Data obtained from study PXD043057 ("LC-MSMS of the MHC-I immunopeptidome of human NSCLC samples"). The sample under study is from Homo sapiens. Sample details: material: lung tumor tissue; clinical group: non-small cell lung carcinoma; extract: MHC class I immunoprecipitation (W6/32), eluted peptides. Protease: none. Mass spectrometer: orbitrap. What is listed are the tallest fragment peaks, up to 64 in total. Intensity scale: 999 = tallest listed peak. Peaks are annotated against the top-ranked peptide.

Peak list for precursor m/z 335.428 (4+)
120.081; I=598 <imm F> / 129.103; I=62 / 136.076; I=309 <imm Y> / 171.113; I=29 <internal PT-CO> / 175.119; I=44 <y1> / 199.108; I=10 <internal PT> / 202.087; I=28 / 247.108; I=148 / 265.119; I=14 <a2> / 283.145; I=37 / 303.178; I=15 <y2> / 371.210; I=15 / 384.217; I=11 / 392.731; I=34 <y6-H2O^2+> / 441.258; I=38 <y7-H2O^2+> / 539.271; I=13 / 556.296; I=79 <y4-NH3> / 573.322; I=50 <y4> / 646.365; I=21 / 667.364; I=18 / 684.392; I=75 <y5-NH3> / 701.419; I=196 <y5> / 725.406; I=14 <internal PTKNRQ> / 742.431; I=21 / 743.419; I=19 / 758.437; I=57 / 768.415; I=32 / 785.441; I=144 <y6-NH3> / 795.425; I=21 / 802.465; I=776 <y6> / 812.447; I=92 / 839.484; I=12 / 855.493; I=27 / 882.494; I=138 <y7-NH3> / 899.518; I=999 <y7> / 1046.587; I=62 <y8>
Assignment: EYFPTKNRQR (0.99)
Monoisotopic mass: 1337.6840 Da | Cleavages seen: 7 of 9 | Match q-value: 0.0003 | Source protein: Inactive glycosyltransferase 25 family member 3 (CERCAM, Q5T4B2) | Protein positions: 195-204 | Species: Homo sapiens | Measured neutral mass: 1337.683 Da | Residues the ladder does not order: E1-Y2, N7-R8